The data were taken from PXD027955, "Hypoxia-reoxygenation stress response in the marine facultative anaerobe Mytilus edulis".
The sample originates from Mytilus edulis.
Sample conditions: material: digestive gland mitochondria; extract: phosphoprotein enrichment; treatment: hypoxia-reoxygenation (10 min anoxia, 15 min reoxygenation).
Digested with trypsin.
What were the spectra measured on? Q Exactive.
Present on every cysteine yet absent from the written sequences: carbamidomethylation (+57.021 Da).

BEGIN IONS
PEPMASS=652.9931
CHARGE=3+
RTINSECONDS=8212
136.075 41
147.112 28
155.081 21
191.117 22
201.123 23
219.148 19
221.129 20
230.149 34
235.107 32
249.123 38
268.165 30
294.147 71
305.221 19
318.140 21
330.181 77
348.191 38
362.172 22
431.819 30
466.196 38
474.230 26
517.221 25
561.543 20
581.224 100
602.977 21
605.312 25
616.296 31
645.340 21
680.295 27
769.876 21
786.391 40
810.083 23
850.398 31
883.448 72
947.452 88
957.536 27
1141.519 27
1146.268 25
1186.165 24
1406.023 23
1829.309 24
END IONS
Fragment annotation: {"y1 +K": 147.112, "y2 +M(ox)": 294.147, "y4 +GD": 466.196, "y5 +D": 581.224, "y6 +V": 680.295, "y8 +GL": 850.398, "y9 +P": 947.452, "y9²⁺": 474.230, "b2 +FS": 235.107, "b3 +L": 348.191, "y2-CH4SO": 230.149, "y5-CH4SO": 517.221, "y6-CH4SO": 616.296, "y9-CH4SO": 883.448, "b3-H2O": 330.181, "internal-PG": 155.081, "internal-SL": 201.123, "internal-TF-CO": 221.129, "internal-TF": 249.123, "internal-PGL": 268.165, "internal-FVD": 362.172}
Putative IDs: {"FSLVTFVDTPGLVDGDM(ox)K": "99%"}
Modified residues: oxidation on M17
Molecular formula: C88H137N19O29S
Bonds covered: 9 of 17
Source protein: Dynamin N-terminal domain-containing protein (MEDL_31692, A0A8S3SIR4)
Position in protein: 143-160
Protein's organism: Mytilus edulis
Precursor neutral mass: 1955.957 Da
Order taken from the database: F1-S2, V4-T9, G11-L12, G15-D16